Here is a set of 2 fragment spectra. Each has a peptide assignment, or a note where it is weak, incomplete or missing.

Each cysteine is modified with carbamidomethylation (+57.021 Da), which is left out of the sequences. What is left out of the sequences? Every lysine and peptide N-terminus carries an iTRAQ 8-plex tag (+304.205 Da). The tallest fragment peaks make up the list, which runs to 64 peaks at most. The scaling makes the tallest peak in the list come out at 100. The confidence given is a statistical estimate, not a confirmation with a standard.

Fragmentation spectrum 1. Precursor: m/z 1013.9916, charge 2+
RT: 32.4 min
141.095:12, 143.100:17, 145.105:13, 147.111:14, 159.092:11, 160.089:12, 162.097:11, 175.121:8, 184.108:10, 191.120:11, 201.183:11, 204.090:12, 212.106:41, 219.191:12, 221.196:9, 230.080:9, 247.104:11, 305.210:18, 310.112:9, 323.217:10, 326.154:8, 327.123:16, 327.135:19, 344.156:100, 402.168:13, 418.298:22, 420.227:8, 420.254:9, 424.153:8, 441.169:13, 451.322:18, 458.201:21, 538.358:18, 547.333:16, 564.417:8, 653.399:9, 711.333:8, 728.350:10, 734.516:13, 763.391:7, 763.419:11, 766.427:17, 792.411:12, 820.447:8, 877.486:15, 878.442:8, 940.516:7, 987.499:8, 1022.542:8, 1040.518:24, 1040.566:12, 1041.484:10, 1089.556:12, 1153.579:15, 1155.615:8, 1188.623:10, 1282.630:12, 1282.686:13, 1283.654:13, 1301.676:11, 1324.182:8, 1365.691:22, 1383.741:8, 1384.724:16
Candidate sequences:
  IESEGGYIETWNPNN (prob. 50%)
  LESEGGYIETWNPNN (prob. 50%)
Ion assignments (top candidate):
141.095:12 [none], 143.100:17 [none], 145.105:13 [none], 147.111:14 [none], 159.092:11 [Imm-W], 160.089:12 [none], 162.097:11 [none], 175.121:8 [none], 184.108:10 [none], 191.120:11 [none], 201.183:11 [none], 204.090:12 [none], 212.106:41 [none], 219.191:12 [none], 221.196:9 [none], 230.080:9 [y2-NH3], 247.104:11 [y2], 305.210:18 [none], 310.112:9 [none], 323.217:10 [none], 326.154:8 [none], 327.123:16 [none], 327.135:19 [y3-NH3], 344.156:100 [y3], 402.168:13 [none], 418.298:22 [b1], 420.227:8 [none], 420.254:9 [none], 424.153:8 [none], 441.169:13 [y4-NH3], 451.322:18 [none], 458.201:21 [y4], 538.358:18 [none], 547.333:16 [b2], 564.417:8 [none], 653.399:9 [none], 711.333:8 [none], 728.350:10 [none], 734.516:13 [none], 763.391:7 [none], 763.419:11 [b4], 766.427:17 [none], 792.411:12 [none], 820.447:8 [b5], 877.486:15 [none], 878.442:8 [none], 940.516:7 [none], 987.499:8 [none], 1022.542:8 [none], 1040.518:24 [b7], 1040.566:12 [none], 1041.484:10 [none], 1089.556:12 [none], 1153.579:15 [none], 1155.615:8 [none], 1188.623:10 [none], 1282.630:12 [b9], 1282.686:13 [none], 1283.654:13 [none], 1301.676:11 [none], 1324.182:8 [none], 1365.691:22 [b10-H2O], 1383.741:8 [none], 1384.724:16 [none]

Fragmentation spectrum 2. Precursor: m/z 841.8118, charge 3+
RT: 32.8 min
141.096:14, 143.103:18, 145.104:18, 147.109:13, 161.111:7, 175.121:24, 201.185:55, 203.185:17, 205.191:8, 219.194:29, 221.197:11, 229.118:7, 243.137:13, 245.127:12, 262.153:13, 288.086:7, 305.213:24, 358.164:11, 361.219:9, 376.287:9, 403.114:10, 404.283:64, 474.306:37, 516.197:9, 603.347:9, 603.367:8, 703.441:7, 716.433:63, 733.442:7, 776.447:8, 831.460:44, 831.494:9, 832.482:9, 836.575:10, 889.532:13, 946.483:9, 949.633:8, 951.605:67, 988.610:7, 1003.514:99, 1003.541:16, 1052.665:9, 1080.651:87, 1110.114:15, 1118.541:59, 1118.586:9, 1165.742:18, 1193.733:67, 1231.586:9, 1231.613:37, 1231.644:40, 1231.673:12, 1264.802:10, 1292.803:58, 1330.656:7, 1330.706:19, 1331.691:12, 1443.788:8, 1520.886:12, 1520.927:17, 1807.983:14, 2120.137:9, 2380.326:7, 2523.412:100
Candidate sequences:
  VKDELIVDGN(deam)DIELVSR (prob. 80%)
  VKDELVIDGN(deam)DIELVSR (prob. 15%)
Ion assignments (top candidate):
141.096:14 [none], 143.103:18 [none], 145.104:18 [none], 147.109:13 [none], 161.111:7 [none], 175.121:24 [y1], 201.185:55 [none], 203.185:17 [none], 205.191:8 [none], 219.194:29 [none], 221.197:11 [none], 229.118:7 [internal DI], 243.137:13 [internal EL], 245.127:12 [y2-NH3], 262.153:13 [y2], 288.086:7 [internal DGN(deam)], 305.213:24 [intact tag], 358.164:11 [internal DEL], 361.219:9 [y3], 376.287:9 [a1], 403.114:10 [internal DGN(deam)D], 404.283:64 [b1], 474.306:37 [y4], 516.197:9 [none], 603.347:9 [y5], 603.367:8 [none], 703.441:7 [b7²⁺], 716.433:63 [y6], 733.442:7 [none], 776.447:8 [none], 831.460:44 [y7], 831.494:9 [none], 832.482:9 [none], 836.575:10 [b2], 889.532:13 [none], 946.483:9 [y8], 949.633:8 [none], 951.605:67 [b3], 988.610:7 [none], 1003.514:99 [y9], 1003.541:16 [none], 1052.665:9 [a4], 1080.651:87 [b4], 1110.114:15 [none], 1118.541:59 [y10], 1118.586:9 [none], 1165.742:18 [a5], 1193.733:67 [b5], 1231.586:9 [none], 1231.613:37 [none], 1231.644:40 [none], 1231.673:12 [none], 1264.802:10 [none], 1292.803:58 [none], 1330.656:7 [none], 1330.706:19 [y12], 1331.691:12 [none], 1443.788:8 [y13], 1520.886:12 [none], 1520.927:17 [b8], 1807.983:14 [b11], 2120.137:9 [y16], 2380.326:7 [none], 2523.412:100 [prec]

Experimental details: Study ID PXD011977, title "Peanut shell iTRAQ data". Source species: Arachis hypogaea. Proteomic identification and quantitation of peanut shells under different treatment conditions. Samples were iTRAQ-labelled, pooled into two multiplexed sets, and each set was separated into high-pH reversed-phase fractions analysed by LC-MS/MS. Sample conditions: run type: fraction series; material: shell; extract: high-pH reversed-phase peptide fraction; itraq channels: mixed treatment conditions. Proteins were subjected to digestion with trypsin. Data acquired on TripleTOF 5600.